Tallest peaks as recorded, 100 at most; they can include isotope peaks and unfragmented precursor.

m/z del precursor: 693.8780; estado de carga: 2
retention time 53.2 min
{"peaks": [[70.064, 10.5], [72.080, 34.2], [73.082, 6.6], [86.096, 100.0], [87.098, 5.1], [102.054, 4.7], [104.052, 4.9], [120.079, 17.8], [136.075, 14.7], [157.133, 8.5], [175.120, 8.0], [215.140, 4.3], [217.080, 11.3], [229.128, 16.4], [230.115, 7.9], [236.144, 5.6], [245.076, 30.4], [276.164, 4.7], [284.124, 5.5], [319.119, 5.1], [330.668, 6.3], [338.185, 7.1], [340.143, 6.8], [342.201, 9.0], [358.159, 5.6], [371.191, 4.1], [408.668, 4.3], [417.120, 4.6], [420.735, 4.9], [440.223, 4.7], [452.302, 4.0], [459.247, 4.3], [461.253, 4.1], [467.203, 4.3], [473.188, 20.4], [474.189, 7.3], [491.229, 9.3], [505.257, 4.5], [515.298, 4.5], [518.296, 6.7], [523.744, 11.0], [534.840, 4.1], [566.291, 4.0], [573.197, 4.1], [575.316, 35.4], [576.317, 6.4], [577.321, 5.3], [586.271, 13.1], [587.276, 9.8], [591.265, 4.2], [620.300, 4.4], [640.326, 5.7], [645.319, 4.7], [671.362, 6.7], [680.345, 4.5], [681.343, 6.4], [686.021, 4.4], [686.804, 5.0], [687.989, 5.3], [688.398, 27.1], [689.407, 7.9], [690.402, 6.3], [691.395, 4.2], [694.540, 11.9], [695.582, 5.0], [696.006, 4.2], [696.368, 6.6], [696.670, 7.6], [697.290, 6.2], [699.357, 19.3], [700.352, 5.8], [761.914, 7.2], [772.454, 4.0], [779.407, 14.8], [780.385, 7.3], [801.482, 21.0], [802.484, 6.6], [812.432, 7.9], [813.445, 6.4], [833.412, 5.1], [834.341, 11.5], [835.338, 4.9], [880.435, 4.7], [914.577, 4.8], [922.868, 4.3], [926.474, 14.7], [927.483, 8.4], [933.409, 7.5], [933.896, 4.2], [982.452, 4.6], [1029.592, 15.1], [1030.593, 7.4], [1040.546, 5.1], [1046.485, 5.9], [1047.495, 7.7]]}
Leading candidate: DEIDLILGEITR
Confidence in the match: 0.90
Other possibilities: none
Elemental formula: C60H103N15O22; Monoisotopic mass: 1385.7402 Da; Error: +0.9 ppm; Matched intensity: 48%; Protein match: Argininosuccinate lyase (argH, P59618); Taxon: Pseudomonas putida; Observed mass: 1385.741 Da
Assigned peaks: 86.096: Imm-L/I, 87.098: Imm-L/I 13C, 102.054: Imm-E, 175.120: y1, 215.140: int IT, 217.080: a2, 245.076: b2, 276.164: y2, 340.143: b3-H2O, 342.201: int IDL, 358.159: b3, 473.188: b4, 474.189: b4 13C, 515.298: y9²⁺, 518.296: y4, 575.316: y5, 576.317: y5 13C, 586.271: b5, 587.276: b5 13C, 671.362: y6-NH3, 681.343: b6-H2O, 688.398: y6, 689.407: y6 13C, 699.357: b6, 801.482: y7, 802.484: y7 13C, 812.432: b7, 914.577: y8, 1029.592: y9, 1030.593: y9 13C

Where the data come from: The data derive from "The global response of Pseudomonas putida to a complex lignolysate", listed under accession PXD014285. The sample under study is from Pseudomonas putida KT2440. Proteolytic enzyme: trypsin. The data come from 6550 iFunnel Q-TOF LC/MS.